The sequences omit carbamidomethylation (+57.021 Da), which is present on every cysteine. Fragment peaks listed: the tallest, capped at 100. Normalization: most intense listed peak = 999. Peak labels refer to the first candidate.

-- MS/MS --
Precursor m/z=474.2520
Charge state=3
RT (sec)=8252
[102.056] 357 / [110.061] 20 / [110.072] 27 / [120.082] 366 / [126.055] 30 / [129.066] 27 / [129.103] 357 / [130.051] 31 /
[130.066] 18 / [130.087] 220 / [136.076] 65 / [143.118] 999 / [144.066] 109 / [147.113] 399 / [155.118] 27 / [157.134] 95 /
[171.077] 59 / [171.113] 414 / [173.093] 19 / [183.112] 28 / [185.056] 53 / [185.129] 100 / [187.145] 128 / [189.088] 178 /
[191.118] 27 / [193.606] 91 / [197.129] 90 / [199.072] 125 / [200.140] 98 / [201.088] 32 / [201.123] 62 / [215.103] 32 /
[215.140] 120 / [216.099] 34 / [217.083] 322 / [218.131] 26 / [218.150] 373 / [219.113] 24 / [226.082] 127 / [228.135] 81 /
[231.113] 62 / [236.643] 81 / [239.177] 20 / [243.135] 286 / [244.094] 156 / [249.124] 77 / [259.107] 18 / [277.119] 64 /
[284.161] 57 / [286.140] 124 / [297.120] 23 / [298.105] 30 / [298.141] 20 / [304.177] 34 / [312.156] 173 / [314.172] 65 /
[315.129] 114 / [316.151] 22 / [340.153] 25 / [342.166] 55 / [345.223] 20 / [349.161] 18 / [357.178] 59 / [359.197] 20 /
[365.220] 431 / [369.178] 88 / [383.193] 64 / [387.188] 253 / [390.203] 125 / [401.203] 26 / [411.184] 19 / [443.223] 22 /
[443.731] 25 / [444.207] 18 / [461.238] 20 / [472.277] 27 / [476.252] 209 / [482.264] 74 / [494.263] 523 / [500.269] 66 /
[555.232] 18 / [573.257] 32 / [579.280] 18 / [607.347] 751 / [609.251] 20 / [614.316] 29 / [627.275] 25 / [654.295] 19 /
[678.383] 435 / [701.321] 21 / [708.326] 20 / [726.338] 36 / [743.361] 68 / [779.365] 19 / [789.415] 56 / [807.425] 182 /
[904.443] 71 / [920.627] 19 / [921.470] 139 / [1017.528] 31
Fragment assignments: {"y1": 147.113, "y2": 218.150, "y3": 365.220, "y3(2+)": 183.112, "y4": 494.263, "y5": 607.347, "y5(2+)": 304.177, "y6": 678.383, "y7": 807.425, "y8": 921.470, "y8(2+)": 461.238, "b2": 171.113, "b3": 286.140, "b4": 387.188, "b5": 500.269, "b6": 614.316, "b7": 743.361, "y1-18": 129.103, "y1-17": 130.087, "y2-18": 200.140, "y2-17": 201.123, "y4-18": 476.252, "y7-18": 789.415, "y8-17": 904.443, "y9-17": 1017.528, "b4-18": 369.178, "b5-18": 482.264, "b7-17": 726.338, "a2": 143.118, "a5": 472.277, "internal AL-28": 157.134, "internal EA-28": 173.093, "internal AL": 185.129, "internal TL-28": 187.145, "internal N[+0.9840]T-28": 189.088, "internal FA-28": 191.118, "internal TL-18": 197.129, "internal N[+0.9840]T-18": 199.072, "internal EA": 201.088, "internal VN[+0.9840]": 215.103, "internal TL": 215.140, "internal NE-28": 216.099, "internal N[+0.9840]T": 217.083, "internal FA": 219.113, "internal NE-18": 226.082, "internal LN": 228.135, "internal LE": 243.135, "internal NE": 244.094, "internal EF-28": 249.124, "internal EF-18": 259.107, "internal EF": 277.119, "internal NEA-18": 297.120, "internal VN[+0.9840]T-18": 298.141, "internal EAL": 314.172, "internal NEA": 315.129, "internal VN[+0.9840]T": 316.151, "internal LNE": 357.178, "internal LEF": 390.203, "internal N[+0.9840]TLN": 444.207, "imm(E)": 102.056, "imm(F)": 120.082}
Putative peptide: AVN[+0.9840]TLNEALEFAK
Reliability: 0.99
Not ruled out: n/a
PTMs: deamidation on N3; Theoretical neutral mass: 1419.7246 Da; Error: +6.8 ppm; Protein: Carbamoyl-phosphate synthase [ammonia], mitochondrial (CPS1, P31327); Residues: 1108-1120; Organism: Homo sapiens; Residues whose order the peaks leave open: A1-V2

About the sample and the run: Sample organism: Homo sapiens. The peptides result from digestion with trypsin. Fragmentation | HCD.